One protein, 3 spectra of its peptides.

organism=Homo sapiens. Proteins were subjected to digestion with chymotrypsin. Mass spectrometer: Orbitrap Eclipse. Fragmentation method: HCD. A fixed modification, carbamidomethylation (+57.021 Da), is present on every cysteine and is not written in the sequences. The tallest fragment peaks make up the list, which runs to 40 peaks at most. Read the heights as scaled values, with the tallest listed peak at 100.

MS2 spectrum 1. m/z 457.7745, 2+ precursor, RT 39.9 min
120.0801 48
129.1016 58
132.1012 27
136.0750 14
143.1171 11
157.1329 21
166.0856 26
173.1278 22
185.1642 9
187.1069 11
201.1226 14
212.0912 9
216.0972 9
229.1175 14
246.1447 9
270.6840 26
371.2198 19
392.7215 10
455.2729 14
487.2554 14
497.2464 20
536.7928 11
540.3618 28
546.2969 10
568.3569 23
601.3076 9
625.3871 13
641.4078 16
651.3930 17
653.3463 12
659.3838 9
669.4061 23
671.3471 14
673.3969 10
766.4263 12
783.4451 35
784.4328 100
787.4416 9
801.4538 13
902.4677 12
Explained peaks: y1 +L 132.1012; y2 +N 246.1447; y6 673.3969; y7 +Q 801.4538; b4 455.2729; b5 +I 568.3569; b6 +T 669.4061; b7 +N 783.4451; y2-NH3 229.1175; y7-NH3 784.4328; y7-NH3(2+) 392.7215; b6-H2O 651.3930; b7-NH3 766.4263; a5 540.3618; a6 641.4078
Match: LQRGITNL
Match probability: 99%

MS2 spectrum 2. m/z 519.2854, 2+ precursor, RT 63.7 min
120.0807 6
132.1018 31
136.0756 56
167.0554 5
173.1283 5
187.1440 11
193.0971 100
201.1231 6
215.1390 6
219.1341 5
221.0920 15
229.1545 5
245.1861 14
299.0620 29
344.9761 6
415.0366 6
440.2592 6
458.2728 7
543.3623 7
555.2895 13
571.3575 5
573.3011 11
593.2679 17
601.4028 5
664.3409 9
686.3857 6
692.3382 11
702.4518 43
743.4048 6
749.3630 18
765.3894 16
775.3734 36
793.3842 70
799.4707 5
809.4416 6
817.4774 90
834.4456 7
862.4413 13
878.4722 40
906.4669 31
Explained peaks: y1 +L 132.1018; y2 +I 245.1861; y5 +RVT 601.4028; y6 +T 702.4518; y7 +D 817.4774; b2 +GY 221.0920; b5 +DTR 593.2679; b6 +V 692.3382; b7 +T 793.3842; b8 +I 906.4669; y7-H2O 799.4707; b7-H2O 775.3734; a2 193.0971; a6 664.3409; a7 765.3894; a8 878.4722; internal VT-CO 173.1283; internal TI-CO 187.1440; internal VT 201.1231; internal TI 215.1390; internal TRVT 458.2728; imm Y 136.0756
Match: GYDTRVTIL
Match probability: 99%

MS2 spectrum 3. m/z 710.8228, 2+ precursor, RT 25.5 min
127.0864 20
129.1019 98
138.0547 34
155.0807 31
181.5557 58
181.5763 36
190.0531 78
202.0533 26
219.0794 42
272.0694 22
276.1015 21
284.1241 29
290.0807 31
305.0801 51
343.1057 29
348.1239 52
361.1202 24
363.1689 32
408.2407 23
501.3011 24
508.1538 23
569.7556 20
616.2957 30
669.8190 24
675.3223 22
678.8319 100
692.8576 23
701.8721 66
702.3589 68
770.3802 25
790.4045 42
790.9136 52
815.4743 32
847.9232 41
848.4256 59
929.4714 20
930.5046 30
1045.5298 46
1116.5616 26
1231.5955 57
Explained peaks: y5 501.3011; y8 +SRA 815.4743; y8(2+) 408.2407; y9 +D 930.5046; y10 +D 1045.5298; y11 +A 1116.5616; y12 +D 1231.5955; y12(2+) 616.2957; b1 +[+42.0106]-M[+15.9949] 190.0531; b2 +D 305.0801; a3 348.1239
Match: [+42.0106]-M[+15.9949]DADDSRAPKGSL
Match probability: 99%

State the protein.
ATP-dependent 6-phosphofructokinase, platelet type (PFKP, Q01813).

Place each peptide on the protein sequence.
MDADDSRAPKGSL (1-13), LQRGITNL (115-122), GYDTRVTIL (297-305).

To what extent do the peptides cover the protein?
Coverage: 30 of 784 residues, 4%.